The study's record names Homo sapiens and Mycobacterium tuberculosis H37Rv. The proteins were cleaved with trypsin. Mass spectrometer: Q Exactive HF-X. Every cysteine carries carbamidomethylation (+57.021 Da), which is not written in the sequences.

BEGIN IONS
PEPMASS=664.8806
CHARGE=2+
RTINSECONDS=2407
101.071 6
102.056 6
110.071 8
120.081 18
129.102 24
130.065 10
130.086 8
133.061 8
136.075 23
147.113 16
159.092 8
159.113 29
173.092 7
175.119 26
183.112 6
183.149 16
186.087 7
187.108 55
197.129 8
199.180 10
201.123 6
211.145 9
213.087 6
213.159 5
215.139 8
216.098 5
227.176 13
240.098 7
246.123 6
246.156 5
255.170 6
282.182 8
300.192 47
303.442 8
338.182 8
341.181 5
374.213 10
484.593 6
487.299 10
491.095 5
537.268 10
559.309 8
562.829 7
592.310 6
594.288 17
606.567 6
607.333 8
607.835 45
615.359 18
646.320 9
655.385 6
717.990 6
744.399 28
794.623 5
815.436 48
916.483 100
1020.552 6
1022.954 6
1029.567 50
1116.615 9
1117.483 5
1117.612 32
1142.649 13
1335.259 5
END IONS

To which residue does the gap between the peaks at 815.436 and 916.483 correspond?
It works out to 101.047, which fits threonine (T) (residue mass 101.048).

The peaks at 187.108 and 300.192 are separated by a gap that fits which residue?
The gap amounts to 113.084; the matching residue is leucine or isoleucine (L/I) at residue mass 113.084.

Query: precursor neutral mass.
Multiplying (m/z − 1.00728) by 2 gives a neutral mass of 1327.747 Da.

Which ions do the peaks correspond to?
101.071 -> imm Q, 102.056 -> imm E, 159.113 -> a2+, 173.092 -> internal TA, 175.119 -> y1+, 187.108 -> b2+, 197.129 -> internal LT-H2O, 199.180 -> internal LL-CO, 213.159 -> internal VL, 215.139 -> internal LT, 227.176 -> internal LL, 246.156 -> y2+, 282.182 -> b3-H2O+, 300.192 -> b3+, 374.213 -> y3+, 487.299 -> y4+, 562.829 -> y10-H2O++, 615.359 -> y5+, 744.399 -> y6+, 815.436 -> y7+, 916.483 -> y8+, 1029.567 -> y9+, 1142.649 -> y10+

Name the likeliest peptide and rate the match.
SVLLTAEQIQAR - confident

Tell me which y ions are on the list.
y1, y2, y3, y4, y5, y6, y7, y8, y9 and y10.

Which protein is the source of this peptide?
Hypoxanthine-guanine phosphoribosyltransferase (hpt, P9WHQ9, Mycobacterium tuberculosis), residues 25 to 36.